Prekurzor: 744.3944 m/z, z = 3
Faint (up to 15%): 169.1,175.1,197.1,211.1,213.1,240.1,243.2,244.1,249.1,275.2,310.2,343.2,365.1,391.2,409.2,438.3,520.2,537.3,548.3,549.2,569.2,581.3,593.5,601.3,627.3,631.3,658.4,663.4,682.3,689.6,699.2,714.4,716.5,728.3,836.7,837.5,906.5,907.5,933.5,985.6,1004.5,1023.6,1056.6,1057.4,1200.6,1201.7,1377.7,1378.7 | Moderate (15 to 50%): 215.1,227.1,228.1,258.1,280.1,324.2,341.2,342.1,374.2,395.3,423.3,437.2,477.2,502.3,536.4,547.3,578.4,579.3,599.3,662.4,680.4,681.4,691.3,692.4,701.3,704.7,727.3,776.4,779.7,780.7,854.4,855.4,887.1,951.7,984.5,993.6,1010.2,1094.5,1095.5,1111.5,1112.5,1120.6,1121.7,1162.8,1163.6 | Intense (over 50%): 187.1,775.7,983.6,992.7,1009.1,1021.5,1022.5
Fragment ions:
- 275.2: y2
- 374.2: y3
- 477.2: y4
- 578.4: y5
- 691.3: y6
- 854.4: y7
- 983.6: y8
- 1111.5: y9
- 197.1: b2
- 310.2: b3
- 423.3: b4
- 536.4: b5
- 593.5: b6
- 680.4: b7
- 906.5: b9
- 1021.5: b10
- 1120.6: b11
- 1377.7: b13
- 689.6: b13^2
- 1094.5: y9-NH3
- 1009.1: y18-H2O^2
- 662.4: b7-H2O
- 169.1: a2
- 395.3: a4
- 537.3: b5 M+1
- 579.3: y5 M+1
- 681.4: b7 M+1
- 692.4: y6 M+1
- 855.4: y7 M+1
- 984.5: y8 M+1
- 1022.5: b10 M+1
- 1095.5: y9-NH3 M+1
- 1112.5: y9 M+1
- 1121.7: b11 M+1
Candidate: VPLILGSPEDVQEYLTCVQK
Reliability: high
Mods: none
Calculated mass: 2230.1555 Da
Mass error: +2.6 ppm
Share of listed intensity explained: 45%
Bonds covered: 16 of 19
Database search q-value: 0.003
Taxon: Homo sapiens
Order not shown by the fragments: V1-P2, P8-E9, Q19-K20

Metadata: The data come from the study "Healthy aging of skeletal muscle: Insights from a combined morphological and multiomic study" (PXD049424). Source species: Homo sapiens. Experimental condition: material: skeletal muscle biopsy; clinical group: healthy (no neuromuscular disorder); extract: whole tissue protein lysate, tryptic digest. Protease for the digest: trypsin. Mass spectrometer: Orbitrap Fusion Lumos. Fragmentation method: HCD. MS2 resolution: low (0.5 m/z tolerance).